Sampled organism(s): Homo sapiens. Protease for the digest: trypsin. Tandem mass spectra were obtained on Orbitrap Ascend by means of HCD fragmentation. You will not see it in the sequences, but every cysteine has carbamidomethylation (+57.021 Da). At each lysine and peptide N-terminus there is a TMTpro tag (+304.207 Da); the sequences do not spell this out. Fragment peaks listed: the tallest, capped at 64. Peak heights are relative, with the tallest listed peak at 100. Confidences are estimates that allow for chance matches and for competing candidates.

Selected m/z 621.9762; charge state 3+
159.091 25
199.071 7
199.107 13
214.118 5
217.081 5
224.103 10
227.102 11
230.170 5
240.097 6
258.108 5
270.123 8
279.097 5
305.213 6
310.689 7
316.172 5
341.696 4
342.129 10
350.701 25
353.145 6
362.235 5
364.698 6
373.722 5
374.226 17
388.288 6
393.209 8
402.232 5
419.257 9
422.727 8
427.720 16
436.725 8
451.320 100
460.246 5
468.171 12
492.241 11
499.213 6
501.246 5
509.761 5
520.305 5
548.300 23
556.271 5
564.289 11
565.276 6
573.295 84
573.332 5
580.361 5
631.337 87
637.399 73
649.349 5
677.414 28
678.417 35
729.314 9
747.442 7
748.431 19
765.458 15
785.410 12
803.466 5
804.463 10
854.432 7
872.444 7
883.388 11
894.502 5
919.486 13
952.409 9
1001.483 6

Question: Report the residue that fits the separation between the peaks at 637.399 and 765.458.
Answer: gap=128.059; residue=glutamine (Q); residue mass=128.059

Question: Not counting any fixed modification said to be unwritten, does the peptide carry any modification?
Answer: Yes, this peptide has phosphorylation on T4.

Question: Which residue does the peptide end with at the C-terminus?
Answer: Lysine, symbol K.

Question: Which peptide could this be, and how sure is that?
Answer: GGET(ph)PGSEQWK (99%)

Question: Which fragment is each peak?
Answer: imm. W at 159.09, int SE-H2O at 199.07, int SE at 217.08, int EQ-H2O at 240.10, int EQ at 258.11, intact tag at 305.21, y2-NH3++ at 310.69, b1 at 362.24, b2 at 419.26, y1 at 451.32, int PGSEQ at 499.21, a3 at 520.31, b3 at 548.30, b4-H3PO4 at 631.34, y2 at 637.40, b4 at 729.31, y3-H2O at 747.44, y3-NH3 at 748.43, y3 at 765.46, b6-H3PO4 at 785.41, b7-H3PO4 at 872.44, b6 at 883.39, y4 at 894.50, b7-H2O at 952.41, b8-H3PO4 at 1001.48

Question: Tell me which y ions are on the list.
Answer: y1, y2, y3 and y4.

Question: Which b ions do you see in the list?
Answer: b1, b2, b3, b4 and b6.

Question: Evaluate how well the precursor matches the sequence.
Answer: The error is +0.4 ppm relative to the theoretical m/z of 621.9760.